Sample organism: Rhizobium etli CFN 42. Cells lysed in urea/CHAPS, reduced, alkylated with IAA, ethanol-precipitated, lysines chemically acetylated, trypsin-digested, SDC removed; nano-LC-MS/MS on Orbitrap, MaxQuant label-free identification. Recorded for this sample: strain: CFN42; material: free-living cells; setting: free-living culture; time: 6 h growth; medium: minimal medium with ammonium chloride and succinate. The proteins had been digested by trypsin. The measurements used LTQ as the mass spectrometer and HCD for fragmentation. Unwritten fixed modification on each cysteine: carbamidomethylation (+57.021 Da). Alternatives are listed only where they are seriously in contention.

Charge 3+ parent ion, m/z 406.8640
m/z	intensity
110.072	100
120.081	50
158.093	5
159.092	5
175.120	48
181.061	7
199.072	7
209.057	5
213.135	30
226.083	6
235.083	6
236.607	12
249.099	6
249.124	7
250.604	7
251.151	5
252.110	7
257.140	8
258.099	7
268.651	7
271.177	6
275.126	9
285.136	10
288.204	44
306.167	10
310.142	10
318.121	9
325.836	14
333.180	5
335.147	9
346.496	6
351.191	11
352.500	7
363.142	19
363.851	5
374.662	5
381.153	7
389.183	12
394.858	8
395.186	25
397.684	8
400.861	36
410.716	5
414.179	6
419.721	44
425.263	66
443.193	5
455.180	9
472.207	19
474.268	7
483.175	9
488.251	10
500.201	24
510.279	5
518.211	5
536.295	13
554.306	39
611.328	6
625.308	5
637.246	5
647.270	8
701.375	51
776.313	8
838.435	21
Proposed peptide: ENHHFEHLR (secure)
Modified residues: none; Formula: C53H75N19O15; Intensity explained: 75%; Bond coverage: 8 of 8; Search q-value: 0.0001; Order not fixed by the main ion series: none
Annotation:
  110.07 H immonium
  120.08 F immonium
  158.09 y(1)-NH3
  175.12 y(1)
  213.14 y(3)++
  226.08 b(2)-H2O
  250.60 b(4)-H2O++
  251.15 internal-HL
  252.11 internal-NH
  257.14 internal-HF-CO
  268.65 y(4)-H2O++
  271.18 y(2)-NH3
  275.13 internal-HH
  285.14 internal-HF
  288.20 y(2)
  325.84 y(7)+++
  351.19 y(5)++
  363.14 b(3)-H2O
  363.85 y(8)+++
  381.15 b(3)
  400.86 p-H2O+++
  410.72 y(6)-H2O++
  414.18 internal-HFE
  419.72 y(6)++
  425.26 y(3)
  488.25 y(7)++
  500.20 b(4)-H2O
  518.21 b(4)
  536.30 y(4)-H2O
  554.31 y(4)
  647.27 b(5)-H2O
  701.38 y(5)
  776.31 b(6)-H2O
  838.44 y(6)